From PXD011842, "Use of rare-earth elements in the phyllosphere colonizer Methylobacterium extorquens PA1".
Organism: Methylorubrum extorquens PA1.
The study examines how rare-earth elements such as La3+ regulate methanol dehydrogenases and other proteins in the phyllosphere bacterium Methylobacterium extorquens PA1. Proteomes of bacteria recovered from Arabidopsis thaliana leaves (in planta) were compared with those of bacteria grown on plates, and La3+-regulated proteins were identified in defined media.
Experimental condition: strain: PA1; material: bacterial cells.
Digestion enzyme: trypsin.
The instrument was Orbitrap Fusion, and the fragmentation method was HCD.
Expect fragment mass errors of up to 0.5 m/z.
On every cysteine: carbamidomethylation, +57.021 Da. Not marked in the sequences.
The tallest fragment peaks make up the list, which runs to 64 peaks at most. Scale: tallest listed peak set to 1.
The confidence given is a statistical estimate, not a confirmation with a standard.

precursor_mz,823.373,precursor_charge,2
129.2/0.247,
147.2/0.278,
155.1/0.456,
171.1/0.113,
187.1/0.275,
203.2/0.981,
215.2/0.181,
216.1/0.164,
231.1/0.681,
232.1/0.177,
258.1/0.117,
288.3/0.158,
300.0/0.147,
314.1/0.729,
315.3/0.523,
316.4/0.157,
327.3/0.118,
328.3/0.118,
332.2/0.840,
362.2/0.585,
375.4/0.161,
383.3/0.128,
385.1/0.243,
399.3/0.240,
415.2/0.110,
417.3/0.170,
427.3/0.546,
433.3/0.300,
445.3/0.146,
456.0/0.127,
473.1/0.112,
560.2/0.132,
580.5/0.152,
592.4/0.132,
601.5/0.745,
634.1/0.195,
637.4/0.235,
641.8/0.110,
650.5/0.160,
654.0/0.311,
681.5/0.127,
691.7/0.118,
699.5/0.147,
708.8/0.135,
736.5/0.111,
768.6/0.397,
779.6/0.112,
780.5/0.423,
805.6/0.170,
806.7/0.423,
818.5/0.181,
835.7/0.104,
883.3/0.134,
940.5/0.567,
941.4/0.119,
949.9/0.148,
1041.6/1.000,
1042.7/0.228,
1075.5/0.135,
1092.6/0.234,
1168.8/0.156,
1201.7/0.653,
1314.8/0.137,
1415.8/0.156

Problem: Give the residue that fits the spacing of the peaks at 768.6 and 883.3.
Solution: A gap of 114.7 fits aspartate (D), residue mass 115.0.

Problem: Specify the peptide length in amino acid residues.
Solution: The peptide is 15 residues long.

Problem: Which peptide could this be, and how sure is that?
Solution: VMTLCTGDMGFASQK
Match probability: 99%

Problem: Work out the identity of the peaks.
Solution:
y1	147.2
y3	362.2
y4	433.3
y5	580.5
y6	637.4
y7	768.6
y8	883.3
y9	940.5
y10	1041.6
y11	1201.7
y11++	601.5
y12	1314.8
y13	1415.8
b2	231.1
b3	332.2
b4	445.3
y1-H2O	129.2
y4-H2O	415.2
b3-H2O	314.1
b4-H2O	427.3
a2	203.2
a4	417.3
y9 isotope	941.4
y10 isotope	1042.7

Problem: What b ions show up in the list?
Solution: b2, b3 and b4.

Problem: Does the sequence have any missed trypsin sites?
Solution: The peptide contains none.

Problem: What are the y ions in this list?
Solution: y1, y3, y4, y5, y6, y7, y8, y9, y10, y11, y12 and y13.